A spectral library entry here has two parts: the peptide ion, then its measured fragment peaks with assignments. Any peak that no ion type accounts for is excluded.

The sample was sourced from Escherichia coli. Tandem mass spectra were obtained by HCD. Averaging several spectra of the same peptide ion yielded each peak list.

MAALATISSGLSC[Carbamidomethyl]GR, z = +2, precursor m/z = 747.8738
104.053	8	M immonium
175.090	23	a2
175.119	10	y1
203.085	47	b2
274.121	100	b3
327.202	15	int. AALA
359.211	15	a4
387.205	16	b4
392.170	5	y3
458.242	6	b5
479.202	14	y4
541.280	16	b6-H2O
649.307	21	y6
736.340	28	y7
823.372	91	y8
936.456	36	y9
1037.503	63	y10
1090.529	8	y11-H2O
1108.541	53	y11
1221.621	10	y12
1292.661	5	y13
How sure: confident